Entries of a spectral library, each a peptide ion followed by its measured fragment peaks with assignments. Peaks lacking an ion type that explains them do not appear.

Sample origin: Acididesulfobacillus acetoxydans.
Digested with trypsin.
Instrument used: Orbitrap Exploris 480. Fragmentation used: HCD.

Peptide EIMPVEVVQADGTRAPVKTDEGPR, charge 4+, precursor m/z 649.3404
101.072  11 imm Q
104.053  52 imm M
169.134  76 internal PV-CO
197.129  54 internal PV
201.125  15 internal VE-CO
215.140  99 a2
225.125  12 b2-H2O
229.120  15 internal VE
243.135  76 b2
326.173  46 internal PVE
329.195  18 y3
425.242  34 internal PVEV
458.237  34 y4
461.921  17 y13(3+)
524.307  14 internal PVEVV
556.047  84 y21(4+)
556.296  66 y21(4+) M+1
566.626  18 y16(3+)
588.808  16 y22(4+)
589.058  13 y22(4+) M+1
589.304  25 y22(4+) M+2
599.652  19 y17(3+)
632.672  16 y18(3+)
674.311  15 y6
675.688  33 y19(3+)
692.376  60 y13(2+)
708.712  13 y20(3+)
709.047  22 y20(3+) M+1
741.060  75 y21(3+)
749.888  27 y14(2+)
784.742  19 y22(3+)
785.409  89 y15(2+)
840.427  19 y16-H2O(2+)
840.936  26 y16-H2O(2+) M+1
849.436  82 y16(2+)
898.973  84 y17(2+)
948.513  47 y18(2+)
1013.031  100 y19(2+)
1062.559  25 y20(2+)
Confidence: 99%

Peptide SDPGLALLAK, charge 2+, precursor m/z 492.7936
129.103  15 y1-H2O
130.087  2 y1-NH3
143.119  4 internal GL-CO
147.113  8 y1
155.082  10 internal PG
171.114  3 internal GL
175.072  15 a2
203.067  13 b2
218.150  7 y2
242.152  2 internal GLA
268.168  4 internal PGL
298.214  2 internal LAL
331.236  5 y3
339.202  8 internal PGLA
391.762  100 y8(2+)
444.322  4 y4
452.288  11 internal PGLAL
515.357  12 y5
565.377  8 internal PGLALL
628.445  10 y6
685.466  42 y7
782.518  25 y8
Confidence: 99%

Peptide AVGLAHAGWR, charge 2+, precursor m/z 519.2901
110.072  16 imm H
112.088  2 imm R-NH3
143.119  72 a2
158.094  2 y1-NH3
171.114  27 b2
175.121  11 y1
209.105  4 internal AH
228.135  35 b3
242.152  4 internal GLA
313.226  12 a4
313.662  26 y5(2+)
341.219  6 b4
349.181  18 y6(2+)
379.214  3 internal GLAH
384.263  3 a5
405.724  8 y7(2+)
412.258  3 b5
418.222  16 y3
434.235  62 y8(2+)
472.229  2 y4-NH3
483.770  21 y9(2+)
489.258  38 y4
549.316  6 b6
609.290  2 y5-NH3
626.320  55 y5
697.357  74 y6
810.441  10 y7
850.435  5 y8-NH3
867.463  100 y8
Confidence: 99%

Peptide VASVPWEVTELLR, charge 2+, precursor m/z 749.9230
143.119  6 a2
171.114  12 b2
175.120  3 y1
197.130  1 internal VP
240.136  30 b3-H2O
256.146  5 internal PW-CO
258.146  19 b3
284.141  6 internal PW
329.221  7 a4
339.204  11 b4-H2O
357.217  2 b4
401.291  2 y3
413.183  4 internal PWE
512.253  2 internal VPWE
530.333  1 y4
562.811  1 y9-H2O(2+)
571.817  36 y9(2+)
621.350  2 y10(2+)
631.382  6 y5
730.448  9 y6
859.492  15 y7
1045.573  10 y8
1125.601  1 y9-NH3
1142.626  100 y9
1241.691  1 y10
1328.729  5 y11
Confidence: 99%